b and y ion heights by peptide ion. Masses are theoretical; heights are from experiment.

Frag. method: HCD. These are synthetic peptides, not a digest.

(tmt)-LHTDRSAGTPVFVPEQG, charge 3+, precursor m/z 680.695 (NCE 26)
(204.098 11) = y2
(333.140 1) = y3
(430.193 40) = y4
(529.262 3) = y5
(584.817 3) = b9²⁺
(682.878 16) = b11²⁺
(756.412 52) = b12²⁺
(805.946 100) = b13²⁺
(918.994 10) = b15²⁺

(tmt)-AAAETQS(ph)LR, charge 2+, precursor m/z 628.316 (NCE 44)
(175.119 100) = y1
(288.203 23) = y2
(301.207 27) = b1
(372.244 22) = b2
(443.282 22) = b3
(572.324 44) = b4
(673.372 19) = b5
(801.430 6) = b6

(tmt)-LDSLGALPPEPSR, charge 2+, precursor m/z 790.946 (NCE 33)
(175.119 23) = y1
(343.254 23) = b1
(359.204 70) = y3
(458.281 66) = b2
(545.313 20) = b3
(585.299 10) = y5
(619.822 5) = y12²⁺
(658.397 17) = b4
(682.352 75) = y6
(715.419 21) = b5
(786.456 69) = b6
(795.436 15) = y7
(866.473 6) = y8
(899.540 100) = b7
(923.495 26) = y9
(996.593 5) = b8
(1036.579 7) = y10
(1123.611 48) = y11
(1222.688 17) = b10
(1238.638 21) = y12

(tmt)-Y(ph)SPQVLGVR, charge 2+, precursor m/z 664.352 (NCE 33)
(175.119 100) = y1
(274.187 9) = y2
(331.209 50) = y3
(444.293 47) = y4
(473.200 32) = b1
(543.361 31) = y5
(560.232 30) = b2
(768.473 24) = y7
(785.343 45) = b4
(855.505 23) = y8
(884.412 49) = b5
(997.496 32) = b6
(1054.517 24) = b7
(1153.586 23) = b8

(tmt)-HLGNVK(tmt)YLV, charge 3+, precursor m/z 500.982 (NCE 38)
(118.086 3) = y1
(184.118 3) = b1²⁺
(231.170 14) = y2
(240.660 8) = b2²⁺
(269.171 29) = b3²⁺
(326.192 90) = b4²⁺
(367.229 68) = b1
(375.727 24) = b5²⁺
(480.313 14) = b2
(537.335 16) = b3
(554.356 100) = b6²⁺
(635.887 22) = b7²⁺
(651.378 40) = b4
(750.446 3) = b5
(751.492 11) = y4
(850.560 2) = y5

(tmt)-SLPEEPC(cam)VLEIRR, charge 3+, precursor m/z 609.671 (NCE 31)
(175.119 29) = y1
(222.656 17) = y3²⁺
(287.177 2) = y4²⁺
(317.202 9) = b1
(331.220 1) = y2
(343.719 3) = y5²⁺
(393.253 4) = y6²⁺
(430.286 29) = b2
(444.304 4) = y3
(521.795 100) = y8²⁺
(573.347 9) = y4
(586.316 27) = y9²⁺
(656.382 37) = b4
(686.431 9) = y5
(699.364 18) = y11²⁺
(755.906 7) = y12²⁺
(785.424 67) = b5
(826.948 30) = b12²⁺
(945.530 2) = y7
(1042.508 8) = b7
(1141.576 3) = b8
(1383.703 4) = b10

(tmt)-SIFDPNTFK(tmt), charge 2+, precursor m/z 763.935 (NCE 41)
(317.202 75) = b1
(376.276 39) = y1
(430.286 40) = b2
(523.344 23) = y2
(577.355 20) = b3
(624.392 17) = y3
(692.382 100) = b4
(738.435 8) = y4
(789.434 2) = b5
(835.488 67) = y5
(903.477 5) = b6
(950.514 4) = y6
(1004.525 2) = b7
(1097.583 3) = y7
(1210.667 1) = y8